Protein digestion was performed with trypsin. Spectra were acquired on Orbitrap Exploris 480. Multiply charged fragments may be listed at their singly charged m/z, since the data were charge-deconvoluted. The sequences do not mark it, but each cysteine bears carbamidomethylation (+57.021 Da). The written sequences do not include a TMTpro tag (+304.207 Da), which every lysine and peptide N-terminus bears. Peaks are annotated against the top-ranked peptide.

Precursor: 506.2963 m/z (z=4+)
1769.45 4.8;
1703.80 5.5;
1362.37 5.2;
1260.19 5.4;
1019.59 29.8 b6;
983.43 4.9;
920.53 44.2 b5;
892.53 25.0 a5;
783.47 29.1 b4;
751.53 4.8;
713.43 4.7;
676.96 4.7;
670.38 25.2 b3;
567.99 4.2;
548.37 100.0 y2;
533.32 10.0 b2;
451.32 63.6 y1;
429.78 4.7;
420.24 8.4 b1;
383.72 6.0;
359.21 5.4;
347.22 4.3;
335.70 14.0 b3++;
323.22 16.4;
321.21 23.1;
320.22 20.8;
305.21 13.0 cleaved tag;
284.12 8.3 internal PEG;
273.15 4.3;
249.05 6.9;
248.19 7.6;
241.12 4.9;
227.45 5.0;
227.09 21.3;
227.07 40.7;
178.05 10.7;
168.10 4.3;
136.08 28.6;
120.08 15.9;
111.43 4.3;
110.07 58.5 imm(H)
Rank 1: DIHIHVPEGATPK (prob. 0.99)
PTMs: only the fixed ones
Chemical formula: C79[13C]14H150N20[15N]4O25
Calculated monoisotopic mass: 2021.1555 Da
Error: +0.3 ppm
Backbone bonds with an ion: 8 of 12
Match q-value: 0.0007
Measured neutral mass: 2021.156 Da
Order not fixed by the main ion series: P7-T11